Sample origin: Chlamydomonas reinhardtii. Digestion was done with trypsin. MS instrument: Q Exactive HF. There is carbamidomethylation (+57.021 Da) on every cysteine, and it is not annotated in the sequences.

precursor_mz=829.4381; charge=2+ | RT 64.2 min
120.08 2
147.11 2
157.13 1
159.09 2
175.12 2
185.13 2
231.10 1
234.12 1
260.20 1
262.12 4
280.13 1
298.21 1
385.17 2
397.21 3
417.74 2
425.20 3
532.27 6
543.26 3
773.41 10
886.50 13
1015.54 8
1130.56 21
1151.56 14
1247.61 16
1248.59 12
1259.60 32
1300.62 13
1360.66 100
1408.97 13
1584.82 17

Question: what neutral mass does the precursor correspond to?
The calculation (m/z − 1.00728) × 2 returns 1656.862 Da.

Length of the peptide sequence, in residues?
It contains 14 residues.

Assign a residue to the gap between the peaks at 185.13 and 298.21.
Gap 113.08: leucine or isoleucine (L/I), residue mass 113.08.

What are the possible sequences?
LAITEDEIQLELDR
Posterior probability: 0.99

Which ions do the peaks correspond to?
y11 1360.66, y10 1259.60, y9 1130.56, y7 886.50, y6 773.41, y8 1015.54, y4 532.27, y1 175.12, b2 185.13, b3 298.21, a2 157.13, int(TE) 231.10

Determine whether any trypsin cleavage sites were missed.
The peptide contains none.

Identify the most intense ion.
The m/z 1360.66 peak is y11, meaning the last 11 residues (TEDEIQLELDR), charge 1+.